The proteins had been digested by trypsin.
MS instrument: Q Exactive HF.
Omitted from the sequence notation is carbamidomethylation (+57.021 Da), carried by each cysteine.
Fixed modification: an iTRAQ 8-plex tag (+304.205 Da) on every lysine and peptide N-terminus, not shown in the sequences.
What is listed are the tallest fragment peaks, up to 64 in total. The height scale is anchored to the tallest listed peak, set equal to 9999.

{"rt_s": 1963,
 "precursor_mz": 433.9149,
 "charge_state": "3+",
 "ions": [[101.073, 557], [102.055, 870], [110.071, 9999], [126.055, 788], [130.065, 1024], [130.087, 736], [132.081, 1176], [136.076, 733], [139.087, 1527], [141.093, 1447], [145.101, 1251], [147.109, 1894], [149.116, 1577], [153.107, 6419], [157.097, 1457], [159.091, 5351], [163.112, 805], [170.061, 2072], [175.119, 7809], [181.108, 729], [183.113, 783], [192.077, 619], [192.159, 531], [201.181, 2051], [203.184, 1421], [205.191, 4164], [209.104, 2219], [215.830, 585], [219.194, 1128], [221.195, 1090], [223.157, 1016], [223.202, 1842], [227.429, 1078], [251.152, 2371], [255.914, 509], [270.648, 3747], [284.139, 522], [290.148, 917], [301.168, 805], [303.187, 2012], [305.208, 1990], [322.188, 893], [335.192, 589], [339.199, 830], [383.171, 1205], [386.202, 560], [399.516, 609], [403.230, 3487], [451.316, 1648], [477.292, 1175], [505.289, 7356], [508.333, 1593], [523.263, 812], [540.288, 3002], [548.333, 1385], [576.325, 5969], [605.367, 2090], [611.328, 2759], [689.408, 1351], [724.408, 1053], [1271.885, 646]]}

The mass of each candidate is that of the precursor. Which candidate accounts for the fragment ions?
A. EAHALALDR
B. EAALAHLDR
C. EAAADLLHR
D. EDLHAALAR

The peptide is EAALAHLDR (B). Matches (b and y ions) = 4 for A, 10 for B, 4 for C and 1 for D.

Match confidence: very strong, 99%
Ion assignments:
imm(E)	102.055
imm(H)	110.071
y1+	175.119
int(AH-CO)	181.108
int(AH)	209.104
int(HL-CO)	223.157
int(HL)	251.152
y4++	270.648
y2+	290.148
int(LAH)	322.188
y3-NH3+	386.202
y3+	403.230
a2+	477.292
b2+	505.289
y4-NH3+	523.263
y4+	540.288
a3+	548.333
b3+	576.325
y5+	611.328
b4+	689.408
y6+	724.408